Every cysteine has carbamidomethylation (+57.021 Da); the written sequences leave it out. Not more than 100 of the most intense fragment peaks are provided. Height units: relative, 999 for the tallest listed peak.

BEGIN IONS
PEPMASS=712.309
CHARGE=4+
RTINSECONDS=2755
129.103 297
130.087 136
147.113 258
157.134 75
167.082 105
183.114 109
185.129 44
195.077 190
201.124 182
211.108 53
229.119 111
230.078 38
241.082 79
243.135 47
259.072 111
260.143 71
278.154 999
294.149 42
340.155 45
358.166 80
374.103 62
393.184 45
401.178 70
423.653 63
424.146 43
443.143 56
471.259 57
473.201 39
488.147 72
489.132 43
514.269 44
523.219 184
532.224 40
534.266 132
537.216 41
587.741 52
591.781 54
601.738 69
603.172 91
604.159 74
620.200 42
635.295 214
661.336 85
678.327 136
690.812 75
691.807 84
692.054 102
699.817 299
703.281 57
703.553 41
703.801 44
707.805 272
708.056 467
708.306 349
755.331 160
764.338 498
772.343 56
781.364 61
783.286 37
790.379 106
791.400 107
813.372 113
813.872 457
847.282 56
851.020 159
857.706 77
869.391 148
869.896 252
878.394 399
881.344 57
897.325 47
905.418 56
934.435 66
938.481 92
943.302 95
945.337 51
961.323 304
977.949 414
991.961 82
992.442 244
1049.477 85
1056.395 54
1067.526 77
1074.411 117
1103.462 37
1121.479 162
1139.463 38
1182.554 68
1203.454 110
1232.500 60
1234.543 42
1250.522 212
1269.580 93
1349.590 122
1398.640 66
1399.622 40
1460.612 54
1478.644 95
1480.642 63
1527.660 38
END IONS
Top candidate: QM[+15.9949]DDDKDGGIEVEESDEFIREDMK (0.99)
Molecular formula: C115H180N30O50S2 | Intensity explained: 67% | Species: Homo sapiens | Observed mass: 2845.207 Da | Residues whose order the peaks leave open: Q1-M2, D3-K6, G8-I10, R20-E21
Annotated peaks: 129.103 [y1-H2O], 130.087 [y1-NH3], 147.113 [y1], 201.124 [internal EV-CO], 211.108 [internal EV-H2O], 229.119 [internal EV], 230.078 [internal DGG], 243.135 [internal IE], 259.072 [b2-NH3], 260.143 [y2-H2O], 278.154 [y2], 374.103 [b3-NH3], 393.184 [y3], 401.178 [internal RED], 423.653 [b7-H2O++], 424.146 [b7-NH3++], 488.147 [b4-H2O], 489.132 [b4-NH3], 532.224 [internal REDM], 534.266 [y8++], 537.216 [b10-H2O++], 591.781 [y9++], 601.738 [b11-H2O++], 603.172 [b5-H2O], 604.159 [b5-NH3], 635.295 [y10++], 678.327 [y5], 690.812 [y11-H2O++], 699.817 [y11++], 707.805 [precursor-H2O++++], 708.056 [precursor-NH3++++], 708.306 [precursor-NH3++++ iso1], 755.331 [y12-H2O++], 764.338 [y12++], 791.400 [y6], 813.872 [y13++], 847.282 [b7-NH3], 857.706 [y22+++], 869.391 [y14-H2O++], 869.896 [y14-H2O++ iso1], 878.394 [y14++], 881.344 [b16-H2O++], 938.481 [y7], 961.323 [b9-NH3], 991.961 [y17++], 1049.477 [y18++], 1067.526 [y8], 1074.411 [b10-NH3], 1182.554 [y9], 1203.454 [b11-NH3], 1269.580 [y10], 1398.640 [y11], 1527.660 [y12]

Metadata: Species sampled: Homo sapiens. Enzyme used for proteolysis: trypsin. Fragmentation technique: HCD.